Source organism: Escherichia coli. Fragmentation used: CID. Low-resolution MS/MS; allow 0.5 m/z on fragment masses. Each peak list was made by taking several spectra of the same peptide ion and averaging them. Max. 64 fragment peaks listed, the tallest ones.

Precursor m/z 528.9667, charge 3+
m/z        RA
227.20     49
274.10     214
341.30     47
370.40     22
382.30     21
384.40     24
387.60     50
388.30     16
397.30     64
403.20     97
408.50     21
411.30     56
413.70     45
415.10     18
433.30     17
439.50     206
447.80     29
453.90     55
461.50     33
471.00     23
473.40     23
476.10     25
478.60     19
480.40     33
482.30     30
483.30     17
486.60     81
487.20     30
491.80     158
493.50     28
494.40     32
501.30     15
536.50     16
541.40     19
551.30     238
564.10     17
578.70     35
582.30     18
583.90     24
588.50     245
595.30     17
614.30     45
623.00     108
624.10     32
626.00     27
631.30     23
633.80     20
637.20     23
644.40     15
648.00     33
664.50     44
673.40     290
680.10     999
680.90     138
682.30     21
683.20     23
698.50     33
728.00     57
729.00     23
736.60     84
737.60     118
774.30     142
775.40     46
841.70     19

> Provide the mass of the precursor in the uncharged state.
Taking the proton mass 1.00728 off the m/z and then multiplying by 3 gives 1583.878 Da.

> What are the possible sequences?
{"LLNALSQASYIHVR": "99%"}

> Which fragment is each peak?
227.20: b2, 274.10: y2, 341.30: b3, 411.30: y3, 623.00: y11²⁺, 680.10: y12²⁺, 736.60: y13²⁺, 774.30: y6, 775.40: y6 13C

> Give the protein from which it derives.
Biodegradative arginine decarboxylase (adiA, P28629), residues 387 to 400.

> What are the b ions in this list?
b2 and b3.